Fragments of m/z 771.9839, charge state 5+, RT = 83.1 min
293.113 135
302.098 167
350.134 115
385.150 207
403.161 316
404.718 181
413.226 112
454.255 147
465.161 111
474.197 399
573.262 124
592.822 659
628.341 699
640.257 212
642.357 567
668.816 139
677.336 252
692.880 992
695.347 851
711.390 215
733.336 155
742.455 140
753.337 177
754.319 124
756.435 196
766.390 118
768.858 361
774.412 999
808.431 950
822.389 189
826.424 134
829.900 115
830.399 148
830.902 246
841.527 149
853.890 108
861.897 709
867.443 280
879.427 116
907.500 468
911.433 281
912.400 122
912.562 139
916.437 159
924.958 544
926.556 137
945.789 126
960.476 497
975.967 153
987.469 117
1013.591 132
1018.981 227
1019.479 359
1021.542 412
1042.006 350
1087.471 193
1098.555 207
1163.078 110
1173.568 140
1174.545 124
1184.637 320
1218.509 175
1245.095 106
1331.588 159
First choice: LHASAGSALVNPSYYELYADDAYTVGNSGLKPEINR 99%
Modified residues: none
Molecular formula: C171H259N45O57
Calculated mass: 3854.8751 Da
Share of listed intensity explained: 63%
Cleavages seen: 16 of 35
Protein's organism: Paracoccus denitrificans
Neutral mass: 3854.883 Da
Order taken from the database: L1-A8, P12-Y15, D21-A22, G26-L30, P32-R36
Explained peaks: [(293.113, "internal YE"), (302.098, "internal ADD"), (350.134, "internal YAD"), (404.718, "b9^2+"), (454.255, "b10^2+"), (465.161, "internal YADD"), (592.822, "y11^2+"), (628.341, "y5"), (640.257, "internal PSYYE"), (642.357, "y12^2+"), (677.336, "b8-H2O"), (692.880, "y13^2+"), (695.347, "b8"), (756.435, "y6"), (774.412, "y14^2+"), (808.431, "b9"), (822.389, "b16-NH3^2+"), (830.902, "b16^2+"), (867.443, "y16^2+"), (907.500, "b10"), (916.437, "y17-NH3^2+"), (924.958, "y17^2+"), (945.789, "y25^3+"), (960.476, "y18^2+"), (1021.542, "b11"), (1042.006, "y19^2+"), (1098.555, "y20^2+"), (1163.078, "y21^2+"), (1184.637, "y11")]

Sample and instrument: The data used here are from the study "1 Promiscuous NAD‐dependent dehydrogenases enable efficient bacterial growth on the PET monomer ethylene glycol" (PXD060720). Sampled organism(s): Paracoccus denitrificans SD1. Recorded for this sample: material: cells. Proteins were subjected to digestion with trypsin. Note that the data were acquired on Orbitrap Exploris 480 with HCD fragmentation.